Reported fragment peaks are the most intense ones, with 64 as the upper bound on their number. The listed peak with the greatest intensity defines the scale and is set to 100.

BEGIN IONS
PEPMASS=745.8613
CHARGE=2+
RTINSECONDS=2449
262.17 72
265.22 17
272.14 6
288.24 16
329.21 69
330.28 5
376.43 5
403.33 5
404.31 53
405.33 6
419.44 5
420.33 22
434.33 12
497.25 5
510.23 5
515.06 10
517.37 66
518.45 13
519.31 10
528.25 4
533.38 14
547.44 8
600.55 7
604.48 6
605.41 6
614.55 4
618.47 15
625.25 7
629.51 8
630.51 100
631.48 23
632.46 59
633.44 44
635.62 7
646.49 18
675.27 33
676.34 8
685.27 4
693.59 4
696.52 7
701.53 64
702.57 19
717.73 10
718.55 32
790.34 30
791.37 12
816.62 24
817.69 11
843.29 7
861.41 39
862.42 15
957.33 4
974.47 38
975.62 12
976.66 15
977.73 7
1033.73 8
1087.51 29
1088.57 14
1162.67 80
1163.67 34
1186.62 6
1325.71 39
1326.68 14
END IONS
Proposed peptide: [iTRAQ8plex]-VIIADC[Carbamidomethyl]GEYM[Oxidation], 99%
Molecular formula: C57[13C]7H103N14[15N]O21S2
Monoisotopic mass: 1489.7100 Da
Cleavages seen: 9 of 9
From protein: Peptidyl-prolyl cis-trans isomerase E (Ppie, A0ABK0M019)
Location: 317-326
Order taken from the database: none
What each peak is: 329.21: y2+, 675.27: y5+, 790.34: y6+, 861.41: y7+, 974.47: y8+, 1087.51: y9+, 404.31: b1+, 517.37: b2+, 630.51: b3+, 701.53: b4+, 816.62: b5+, 976.66: b6+, 1033.73: b7+, 1162.67: b8+, 1325.71: b9+, 497.25: y4-H2O+, 843.29: y7-H2O+, 376.43: a1+, 405.33: b1+ iso1, 518.45: b2+ iso1, 631.48: b3+ iso1, 676.34: y5+ iso1, 702.57: b4+ iso1, 791.37: y6+ iso1, 817.69: b5+ iso1, 862.42: y7+ iso1, 975.62: y8+ iso1, 977.73: b6+ iso1, 1088.57: y9+ iso1, 1163.67: b8+ iso1, 1326.68: b9+ iso1

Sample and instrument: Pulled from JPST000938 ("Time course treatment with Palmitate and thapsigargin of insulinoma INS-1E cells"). Sample organism: Rattus rattus. Recorded for this sample: material: INS-1E insulinoma cells; strain: INS-1E. Proteolysis: trypsin. MS instrument: LTQ Orbitrap Velos | fragmentation: CID. Fragment m/z values are accurate only to about 0.5.